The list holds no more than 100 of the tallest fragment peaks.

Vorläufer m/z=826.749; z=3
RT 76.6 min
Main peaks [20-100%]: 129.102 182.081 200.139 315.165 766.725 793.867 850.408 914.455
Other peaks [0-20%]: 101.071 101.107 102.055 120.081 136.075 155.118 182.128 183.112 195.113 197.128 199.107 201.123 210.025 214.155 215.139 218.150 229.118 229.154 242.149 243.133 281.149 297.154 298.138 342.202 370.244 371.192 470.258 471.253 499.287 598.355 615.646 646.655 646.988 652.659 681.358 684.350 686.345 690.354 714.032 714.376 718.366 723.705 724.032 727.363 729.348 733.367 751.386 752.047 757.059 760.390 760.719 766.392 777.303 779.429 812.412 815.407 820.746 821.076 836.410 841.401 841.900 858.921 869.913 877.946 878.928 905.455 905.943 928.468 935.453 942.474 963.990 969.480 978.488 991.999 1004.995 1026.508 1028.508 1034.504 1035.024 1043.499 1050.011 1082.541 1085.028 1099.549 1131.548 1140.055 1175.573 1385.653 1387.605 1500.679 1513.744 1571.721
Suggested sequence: KAN[+0.9840]GVLNTEDREEEIKQIEVY
How sure: 0.98
Also possible: nothing close
Mods: deamidation on N3; Theoretical neutral mass: 2477.2286 Da; Backbone bonds with an ion: 14 of 20; Protein: ERC protein 2 (ERC2, O15083); Protein positions: 405-425; Taxon: Homo sapiens; Precursor neutral mass: 2477.225 Da
Marked peaks:
101.071,Q immonium
101.107,a1
102.055,E immonium
136.075,Y immonium
182.081,y1
182.128,b2-H2O
183.112,b2-NH3
200.139,b2
201.123,int(EV-CO)
214.155,int(QI-CO)
215.139,int(EI-CO)
229.118,int(EV)
242.149,int(QI)
243.133,int(EI)
281.149,y2
297.154,b3-H2O
298.138,b3-NH3
315.165,b3
342.202,int(IEV)
370.244,int(IKQ)
371.192,int(QIE)
470.258,int(QIEV)
471.253,b5
499.287,int(EIKQ)
681.358,b7-NH3
729.348,b13^2
779.429,y6
793.867,b14^2
820.746,p-H2O^3
821.076,p-NH3^3
841.401,b15-H2O^2
841.900,b15-NH3^2
850.408,b15^2
905.455,b16-H2O^2
905.943,b16-NH3^2
914.455,b16^2
928.468,b9
969.480,b17-H2O^2
978.488,b17^2
1026.508,b18-NH3^2
1035.024,b18^2
1043.499,b10
1082.541,y18^2
1099.549,b19^2
1131.548,y19-NH3^2
1140.055,y19^2
1175.573,y20^2

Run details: Species of origin: Homo sapiens. Recorded for this sample: material: prefrontal cortex, sarkosyl-insoluble filament extract; clinical group: FTLD-TDP type C; extract: sarkosyl-insoluble, chymotrypsin digest; fraction: 1. Proteins were proteolysed with chymotrypsin. Spectra were acquired by HCD fragmentation; the instrument was Q Exactive Plus.